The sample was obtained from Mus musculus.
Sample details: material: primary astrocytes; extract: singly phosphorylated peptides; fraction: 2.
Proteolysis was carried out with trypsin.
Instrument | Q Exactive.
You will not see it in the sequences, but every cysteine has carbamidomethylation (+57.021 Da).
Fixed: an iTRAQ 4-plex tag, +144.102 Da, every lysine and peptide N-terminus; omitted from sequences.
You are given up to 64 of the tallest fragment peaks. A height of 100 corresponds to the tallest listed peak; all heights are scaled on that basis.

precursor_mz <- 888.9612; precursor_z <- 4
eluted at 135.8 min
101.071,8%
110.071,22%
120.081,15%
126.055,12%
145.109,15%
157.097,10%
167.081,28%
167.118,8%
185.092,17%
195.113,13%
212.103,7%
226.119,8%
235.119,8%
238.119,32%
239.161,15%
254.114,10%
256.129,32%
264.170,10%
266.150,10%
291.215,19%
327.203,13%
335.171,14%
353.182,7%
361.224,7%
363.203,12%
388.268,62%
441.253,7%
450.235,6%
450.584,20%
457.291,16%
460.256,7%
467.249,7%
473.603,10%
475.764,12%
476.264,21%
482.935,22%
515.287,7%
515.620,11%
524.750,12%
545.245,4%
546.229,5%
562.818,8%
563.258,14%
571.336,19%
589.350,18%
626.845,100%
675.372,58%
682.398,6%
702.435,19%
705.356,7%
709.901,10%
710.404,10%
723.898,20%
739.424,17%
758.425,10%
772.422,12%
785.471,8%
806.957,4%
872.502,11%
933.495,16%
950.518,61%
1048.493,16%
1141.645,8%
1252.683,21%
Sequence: LMSLLTSPHQPPPPPPASASPSAVPNGPQS[+79.9663]PK (90%)
Mods: phosphorylation on S30; Molecular formula: C150[13C]6H251N40[15N]2O48PS; Mass error: +1.8 ppm; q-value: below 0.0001; Source protein: Formin-binding protein 1 (Fnbp1, Q80TY0); Organism: Mus musculus; Stretches of unproven order: L1-S3, T6-H9, P14-V24, P25-S30
Assignments: [(101.071, "immonium Q"), (110.071, "immonium H"), (145.109, "tag ion"), (157.097, "internal SP-CO"), (167.081, "internal SP-H2O"), (167.118, "internal PP-CO"), (185.092, "internal SP"), (195.113, "internal PP"), (212.103, "internal PN"), (226.119, "internal QP"), (235.119, "internal PH"), (238.119, "internal PAS-H2O"), (256.129, "internal PAS"), (266.150, "internal PPA"), (291.215, "y1"), (353.182, "internal PPAS"), (363.203, "internal PPPA"), (388.268, "y2"), (450.235, "internal PPPAS"), (457.291, "y3-H3PO4"), (460.256, "internal PPPPA"), (475.764, "y8-H3PO4(2+)"), (476.264, "b3"), (524.750, "y8(2+)"), (562.818, "b9(2+)"), (571.336, "b4-H2O"), (589.350, "b4"), (626.845, "b10(2+)"), (675.372, "b11(2+)"), (682.398, "y5-H3PO4"), (702.435, "b5"), (723.898, "b12(2+)"), (739.424, "y6-H3PO4"), (772.422, "b13(2+)"), (785.471, "b6-H2O"), (872.502, "b7-H2O"), (950.518, "y8-H3PO4"), (1048.493, "y8"), (1252.683, "b10")]